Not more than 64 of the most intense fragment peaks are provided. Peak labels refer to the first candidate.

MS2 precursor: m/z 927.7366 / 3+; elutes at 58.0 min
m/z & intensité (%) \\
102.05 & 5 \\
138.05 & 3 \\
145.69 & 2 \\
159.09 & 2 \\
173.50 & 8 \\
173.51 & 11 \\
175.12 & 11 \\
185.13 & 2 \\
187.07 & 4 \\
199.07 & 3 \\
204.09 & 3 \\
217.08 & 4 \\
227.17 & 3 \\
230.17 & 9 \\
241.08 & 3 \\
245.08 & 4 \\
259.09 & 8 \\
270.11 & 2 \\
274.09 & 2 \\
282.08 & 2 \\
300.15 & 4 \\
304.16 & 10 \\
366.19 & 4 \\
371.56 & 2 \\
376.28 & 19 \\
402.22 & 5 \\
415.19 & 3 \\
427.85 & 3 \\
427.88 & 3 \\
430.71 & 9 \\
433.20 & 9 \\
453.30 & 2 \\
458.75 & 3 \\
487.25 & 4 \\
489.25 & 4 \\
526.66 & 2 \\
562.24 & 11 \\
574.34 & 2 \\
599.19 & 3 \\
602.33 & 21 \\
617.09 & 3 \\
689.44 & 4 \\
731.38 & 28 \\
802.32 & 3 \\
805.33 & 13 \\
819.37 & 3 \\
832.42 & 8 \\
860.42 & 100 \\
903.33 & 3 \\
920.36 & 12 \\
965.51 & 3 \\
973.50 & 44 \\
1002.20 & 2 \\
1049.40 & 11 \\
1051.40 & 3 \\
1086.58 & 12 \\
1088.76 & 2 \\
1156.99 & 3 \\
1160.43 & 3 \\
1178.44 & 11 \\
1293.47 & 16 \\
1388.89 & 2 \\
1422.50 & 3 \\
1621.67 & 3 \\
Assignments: 175.12 -> y1; 304.16 -> y2; 433.20 -> y3; 562.24 -> y4; 805.33 -> y6; 920.36 -> y7; 1049.40 -> y8; 1178.44 -> y9; 1293.47 -> y10; 1422.50 -> y11; 402.22 -> b2; 489.25 -> b3; 602.33 -> b4; 731.38 -> b5; 860.42 -> b6; 973.50 -> b7; 1086.58 -> b8; 415.19 -> y3-H2O; 903.33 -> y7-NH3; 1160.43 -> y9-H2O; 574.34 -> a4; 832.42 -> a6; 185.13 -> internal LA; 187.07 -> internal AD; 199.07 -> internal SE-H2O; 217.08 -> internal SE; 227.17 -> internal IL; 241.08 -> internal EE-H2O; 245.08 -> internal ED; 259.09 -> internal EE; 300.15 -> internal LAD; 102.05 -> immonium E; 230.17 -> tag ion
Shortlist:
1. [TMT6plex]-GDSIEEILADSEDEEDNEEEER, 99%
Elemental formula: C108[13C]4H174N27[15N]O54; Monoisotopic mass: 2780.1835 Da; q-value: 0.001; Protein: RRP12-like protein (RRP12, Q5JTH9); Protein's organism: Homo sapiens; Precursor neutral mass: 2780.188 Da; Stretches of unproven order: G1-D2, A9-S11, N17-E18

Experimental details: Species: Homo sapiens. Experimental condition: material: pituitary tumour tissue; clinical group: non-functioning pituitary tumour; extract: TiO2 phosphopeptide enrichment; tmt channels: non-invasive/non-recurrent (126), invasive (127, 129), recurrent (130); fraction: bRPLC fraction 11. The peptides result from digestion with trypsin. Mass spectrometer: LTQ Orbitrap. Fragmentation method: HCD.